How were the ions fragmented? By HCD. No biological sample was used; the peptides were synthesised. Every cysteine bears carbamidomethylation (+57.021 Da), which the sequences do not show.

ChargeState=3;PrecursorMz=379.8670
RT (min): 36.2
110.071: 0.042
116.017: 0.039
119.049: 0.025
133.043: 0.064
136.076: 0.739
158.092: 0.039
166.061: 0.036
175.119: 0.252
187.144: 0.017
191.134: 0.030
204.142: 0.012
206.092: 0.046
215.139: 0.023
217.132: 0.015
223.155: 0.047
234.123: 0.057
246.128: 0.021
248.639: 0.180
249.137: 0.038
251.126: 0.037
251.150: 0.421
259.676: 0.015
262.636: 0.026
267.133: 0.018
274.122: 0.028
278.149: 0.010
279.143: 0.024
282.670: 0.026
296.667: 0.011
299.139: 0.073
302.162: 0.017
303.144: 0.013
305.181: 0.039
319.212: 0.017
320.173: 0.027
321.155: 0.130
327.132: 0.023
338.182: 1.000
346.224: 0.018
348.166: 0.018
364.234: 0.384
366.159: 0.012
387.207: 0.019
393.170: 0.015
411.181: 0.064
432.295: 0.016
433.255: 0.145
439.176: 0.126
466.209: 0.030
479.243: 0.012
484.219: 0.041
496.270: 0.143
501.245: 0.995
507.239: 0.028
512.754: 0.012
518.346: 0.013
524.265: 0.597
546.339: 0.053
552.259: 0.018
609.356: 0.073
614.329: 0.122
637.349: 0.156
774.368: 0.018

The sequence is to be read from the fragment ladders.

Neutral precursor mass: 1136.579 Da, from m/z 379.8670 at charge 3+.

y series, C-terminal end first, starting from the mass of water plus a proton (19.018):
y1 175.119: +156.101 = R
y2 338.182: +163.063 = Y
y3 501.245: +163.063 = Y
y4 614.329: +113.084 = L/I
Mass difference, last y ion to MH+: 523.26 = an unassigned stretch

The b ions, taken from the N-terminus, build up from a proton (1.007):
b2 251.150: +250.143 = a gap that may be H + L/I (this step gives no order)
b3 364.234: +113.084 = L/I
b4 524.265: +160.031 = C(+57.02)
b5 637.349: +113.084 = L/I
Taking water and the last b ion from MH+ leaves 482.23 = an unassigned stretch

These singly charged ions give only part of the sequence: <gap 250.143>LCLYYR. Mass does not tell L from I, so L stands for either.

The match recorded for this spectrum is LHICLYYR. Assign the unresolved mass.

250.143 Da is LH, whose residues add up to 250.143.
Its calculated mass is 1136.580 Da, and the precursor gives 1136.579.

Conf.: 0.99
Peak assignments:
y1	175.119
y2	338.182
y3	501.245
y3²⁺	251.126
y4	614.329
y7²⁺	512.754
b2	251.150
b3	364.234
b4	524.265
b4²⁺	262.636
b5	637.349
y1-NH3	158.092
y2-H2O	320.173
y2-NH3	321.155
y3-NH3	484.219
b3-H2O	346.224
a2	223.155
a4	496.270
a5	609.356
IC-CO internal	246.128
IC internal	274.122
YY-CO internal	299.139
YY internal	327.132
ICL internal	387.207
HIC internal	411.181
H immonium	110.071
C(cam) immonium	133.043
Y immonium	136.076